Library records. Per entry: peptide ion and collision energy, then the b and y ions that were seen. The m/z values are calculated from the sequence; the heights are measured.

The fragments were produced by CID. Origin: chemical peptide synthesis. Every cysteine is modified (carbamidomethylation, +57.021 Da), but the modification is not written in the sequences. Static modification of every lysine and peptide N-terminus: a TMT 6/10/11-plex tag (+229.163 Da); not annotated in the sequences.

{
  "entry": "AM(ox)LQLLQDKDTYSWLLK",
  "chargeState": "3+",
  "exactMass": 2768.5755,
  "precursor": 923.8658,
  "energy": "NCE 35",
  "masses": [376.276,489.360,602.444,788.523,806.479,815.966,863.993,875.555,984.564,991.537,1038.619,1041.106,1043.612,1139.666,1141.119,1158.639,1161.677,1197.661,1254.693],
  "heights": [22.2,22.2,22.2,22.2,100.0,55.6,22.2,22.2,22.2,11.1,22.2,11.1,22.2,44.4,33.3,22.2,11.1,22.2,11.1],
  "label": ["y1","y2","y3","y4","y9²⁺","b10²⁺","y10²⁺","y5","y12²⁺","b13²⁺","y6","y13²⁺","b7","y7","b15²⁺","b8","y15²⁺","b16²⁺","y8"]
}

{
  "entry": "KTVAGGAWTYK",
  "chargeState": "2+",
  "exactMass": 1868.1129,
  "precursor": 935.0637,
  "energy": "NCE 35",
  "masses": [376.276,486.816,522.334,539.339,587.428,615.374,640.387,641.853,665.898,688.476,747.429,787.544,826.466,858.581,897.503,915.603,954.525,972.624,1011.546,1043.661,1082.583,1181.652,1229.741,1282.699,1330.788,1493.852],
  "heights": [44.0,5.0,8.0,50.0,71.0,11.0,50.0,22.0,16.0,38.0,7.0,48.0,39.0,100.0,19.0,26.0,21.0,18.0,72.0,41.0,64.0,32.0,42.0,81.0,33.0,23.0],
  "label": ["y1","b6²⁺","b7²⁺","y2","b1","b8²⁺","y3","y10²⁺","b9²⁺","b2","b10²⁺","b3","y4","b4","y5","b5","y6","b6","y7","b7","y8","y9","b8","y10","b9","b10"]
}

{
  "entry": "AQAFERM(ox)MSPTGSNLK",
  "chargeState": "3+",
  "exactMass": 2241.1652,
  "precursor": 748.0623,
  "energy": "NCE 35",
  "masses": [376.276,697.842,733.886,776.414,933.956,945.557],
  "heights": [100.0,50.0,100.0,50.0,50.0,50.0],
  "label": ["y1","b10²⁺","y11²⁺","b5","b15²⁺","y7"]
}

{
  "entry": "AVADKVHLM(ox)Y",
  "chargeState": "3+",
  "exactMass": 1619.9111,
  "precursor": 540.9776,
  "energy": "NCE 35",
  "masses": [329.117,400.276,442.201,472.302,518.297,521.837,575.810,579.260,586.340,590.366,646.908,678.328],
  "heights": [17.5,1.8,14.0,26.3,17.5,100.0,1.8,10.5,15.8,98.3,54.4,1.8],
  "label": ["y2","b2","y3","b5²⁺","y6²⁺","b6²⁺","y7²⁺","y4","b4","b7²⁺","b8²⁺","y5"]
}